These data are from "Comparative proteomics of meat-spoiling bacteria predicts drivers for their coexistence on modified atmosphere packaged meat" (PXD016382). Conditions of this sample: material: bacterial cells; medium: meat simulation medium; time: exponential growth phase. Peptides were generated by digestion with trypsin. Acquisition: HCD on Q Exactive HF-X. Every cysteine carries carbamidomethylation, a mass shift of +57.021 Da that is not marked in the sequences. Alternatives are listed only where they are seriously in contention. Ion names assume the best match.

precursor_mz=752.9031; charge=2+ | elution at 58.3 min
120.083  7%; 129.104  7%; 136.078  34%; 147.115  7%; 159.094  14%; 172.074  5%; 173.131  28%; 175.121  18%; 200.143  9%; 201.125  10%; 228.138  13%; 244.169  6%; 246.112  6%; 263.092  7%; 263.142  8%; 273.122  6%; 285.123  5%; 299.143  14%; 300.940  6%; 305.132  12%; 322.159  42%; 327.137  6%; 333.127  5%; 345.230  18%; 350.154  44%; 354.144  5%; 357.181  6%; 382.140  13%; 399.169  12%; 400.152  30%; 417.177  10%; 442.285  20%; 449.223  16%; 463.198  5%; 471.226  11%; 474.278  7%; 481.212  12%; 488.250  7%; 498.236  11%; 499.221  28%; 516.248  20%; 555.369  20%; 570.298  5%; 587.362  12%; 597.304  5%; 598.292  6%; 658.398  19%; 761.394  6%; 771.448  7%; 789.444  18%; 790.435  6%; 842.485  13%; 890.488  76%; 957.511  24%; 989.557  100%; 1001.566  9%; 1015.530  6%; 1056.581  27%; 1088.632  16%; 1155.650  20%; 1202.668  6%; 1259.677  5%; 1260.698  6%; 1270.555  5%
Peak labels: y1 175.121, y3 345.230, y4 474.278, y5 587.362, y6 658.398, y7 789.444, y8 890.488, y9 989.557, y10 1088.632, y11 1202.668, b3 246.112, b5 417.177, b6 516.248, b4-H2O 285.123, b5-H2O 399.169, b5-NH3 400.152, b6-H2O 498.236, b6-NH3 499.221, b7-H2O 597.304, b7-NH3 598.292, a6 488.250, int(GN) 172.074, int(VT-CO) 173.131, int(VT) 201.125, int(TGN) 273.122
Top candidate: SGTGNVVTMALEGIR
How sure: 0.99
Modifications: none; Monoisotopic mass: 1503.7715 Da; Mass error: +13.4 ppm; Matched intensity: 50%; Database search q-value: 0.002; From protein: Thiol reductant ABC exporter subunit CydD (cydD, A0AAW8R6M4); Residues: 108-122; Observed mass: 1503.792 Da